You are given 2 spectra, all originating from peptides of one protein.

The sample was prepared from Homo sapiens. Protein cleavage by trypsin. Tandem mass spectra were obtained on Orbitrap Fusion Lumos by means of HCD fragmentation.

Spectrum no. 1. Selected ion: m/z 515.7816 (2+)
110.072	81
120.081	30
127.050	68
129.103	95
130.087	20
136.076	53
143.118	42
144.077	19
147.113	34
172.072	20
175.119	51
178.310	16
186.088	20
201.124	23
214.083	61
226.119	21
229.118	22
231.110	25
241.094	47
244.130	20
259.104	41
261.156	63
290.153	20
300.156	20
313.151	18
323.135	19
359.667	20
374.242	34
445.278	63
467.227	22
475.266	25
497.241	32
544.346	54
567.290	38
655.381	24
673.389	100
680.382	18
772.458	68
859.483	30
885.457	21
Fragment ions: y6 = 673.389 | y1-H2O = 129.103 | y7 = 772.458 | y2 = 261.156 | y4 = 445.278 | y5 = 544.346 | b2-H2O = 241.094 | b2 = 259.104 | y3 = 374.242 | y1 = 147.113 | y8 = 859.483 | a2 = 231.110 | y6-H2O = 655.381 | internal-VE-CO = 201.124 | internal-VE = 229.118 | b1 = 172.072 | internal-EVA = 300.156 | y2-NH3 = 244.130 | y1-NH3 = 130.087 | a1 = 144.077
First choice: (+57.02)-NSVEVALNK [strong, 90%]

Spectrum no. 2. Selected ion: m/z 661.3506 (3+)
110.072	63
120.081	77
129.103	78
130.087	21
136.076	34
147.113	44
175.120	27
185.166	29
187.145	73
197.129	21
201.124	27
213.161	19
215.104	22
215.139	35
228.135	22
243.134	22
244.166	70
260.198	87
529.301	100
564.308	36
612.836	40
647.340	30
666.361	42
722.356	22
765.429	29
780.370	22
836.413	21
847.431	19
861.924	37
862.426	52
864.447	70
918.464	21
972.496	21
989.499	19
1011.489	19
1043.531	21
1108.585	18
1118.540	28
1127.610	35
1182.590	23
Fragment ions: y5 = 529.301 | y2 = 260.198 | y1-H2O = 129.103 | F immonium = 120.081 | H immonium = 110.072 | b16++ M+1 = 862.426 | y1 = 147.113 | y6 = 666.361 | b16++ = 861.924 | internal-LE-CO = 215.139 | y7 = 765.429 | b10 = 1118.540 | internal-LE = 243.134 | b2 = 215.104 | y1-NH3 = 130.087 | b8 = 918.464 | b7 = 847.431 | b9 = 989.499
First choice: VDLEKDFAAEVVHPGDLK [very strong, 99%]

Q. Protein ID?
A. Tyrosine--tRNA ligase, cytoplasmic (YARS1, P54577).

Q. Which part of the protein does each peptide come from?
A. VDLEKDFAAEVVHPGDLK (293-310), NSVEVALNK (311-319).

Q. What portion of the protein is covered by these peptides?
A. 5%, that is 27 of 528 residues.